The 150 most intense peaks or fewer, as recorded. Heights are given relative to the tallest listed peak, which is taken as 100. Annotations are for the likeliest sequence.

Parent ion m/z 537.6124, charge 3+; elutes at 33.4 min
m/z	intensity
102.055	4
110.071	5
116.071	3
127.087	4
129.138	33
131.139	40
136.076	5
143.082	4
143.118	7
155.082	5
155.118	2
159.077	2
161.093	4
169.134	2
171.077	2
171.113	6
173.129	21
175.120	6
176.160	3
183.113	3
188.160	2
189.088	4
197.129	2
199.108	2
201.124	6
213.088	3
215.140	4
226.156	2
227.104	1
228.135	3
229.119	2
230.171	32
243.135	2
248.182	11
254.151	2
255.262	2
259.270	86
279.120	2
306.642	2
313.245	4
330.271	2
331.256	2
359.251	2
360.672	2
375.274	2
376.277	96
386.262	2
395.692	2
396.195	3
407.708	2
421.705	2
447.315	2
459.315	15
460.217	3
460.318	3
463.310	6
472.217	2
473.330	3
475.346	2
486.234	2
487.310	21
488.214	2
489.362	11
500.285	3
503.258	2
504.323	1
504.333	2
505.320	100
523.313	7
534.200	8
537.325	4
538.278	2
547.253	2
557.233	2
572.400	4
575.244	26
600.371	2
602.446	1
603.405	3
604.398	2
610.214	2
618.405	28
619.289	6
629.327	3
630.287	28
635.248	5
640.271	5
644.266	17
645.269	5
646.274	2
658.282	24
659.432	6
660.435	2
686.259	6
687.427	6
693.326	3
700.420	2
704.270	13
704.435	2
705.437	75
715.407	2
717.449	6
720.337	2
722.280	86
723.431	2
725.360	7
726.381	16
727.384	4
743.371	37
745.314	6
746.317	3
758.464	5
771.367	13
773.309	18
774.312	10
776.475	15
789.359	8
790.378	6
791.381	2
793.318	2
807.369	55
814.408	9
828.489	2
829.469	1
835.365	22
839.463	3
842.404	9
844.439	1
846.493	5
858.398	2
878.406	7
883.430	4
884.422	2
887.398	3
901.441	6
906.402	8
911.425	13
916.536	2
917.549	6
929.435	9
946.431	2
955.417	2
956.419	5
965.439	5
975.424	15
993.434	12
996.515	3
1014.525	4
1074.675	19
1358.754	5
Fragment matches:
m/z 376.277: y1
m/z 505.320: y2
m/z 618.405: y3
m/z 705.437: y4
m/z 776.475: y5
m/z 189.088: b2
m/z 460.217: b4
m/z 575.244: b5
m/z 722.280: b6
m/z 835.365: b7
m/z 906.402: b8
m/z 993.434: b9
m/z 359.251: y1-NH3
m/z 487.310: y2-H2O
m/z 687.427: y4-H2O
m/z 758.464: y5-H2O
m/z 1358.754: y10-CH4SO
m/z 171.077: b2-H2O
m/z 557.233: b5-H2O
m/z 279.120: b5-H2O 2+
m/z 658.282: b6-CH4SO
m/z 704.270: b6-H2O
m/z 771.367: b7-CH4SO
m/z 842.404: b8-CH4SO
m/z 929.435: b9-CH4SO
m/z 975.424: b9-H2O
m/z 488.214: b9-H2O 2+
m/z 161.093: a2
m/z 547.253: a5
m/z 807.369: a7
m/z 878.406: a8
m/z 965.439: a9
m/z 159.077: internal-AS
m/z 173.129: internal-SL-CO
m/z 183.113: internal-SL-H2O
m/z 201.124: internal-SL
m/z 215.140: internal-LE-CO
m/z 243.135: internal-LE
m/z 534.200: internal-DRDM(+15.99)
m/z 102.055: E immonium
m/z 230.171: cleaved tag
m/z 129.138: tag reporter
m/z 131.139: tag reporter
Possible sequences:
1. STDRDM(+15.99)IASLEK(+229.16) (confident, 99%)
Modifications: oxidation on M6 and a TMT 6/10/11-plex tag on K12
Theoretical neutral mass: 1609.8184 Da
Precursor error: -1.9 ppm
Species: Bacillus subtilis
Precursor neutral mass: 1609.815 Da
Stretches of unproven order: S1-T2, D3-R4

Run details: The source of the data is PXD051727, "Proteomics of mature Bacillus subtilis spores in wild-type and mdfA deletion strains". The specimen is from Bacillus subtilis PY79. Proteolytic enzyme: trypsin. Note that the instrument was Orbitrap Fusion.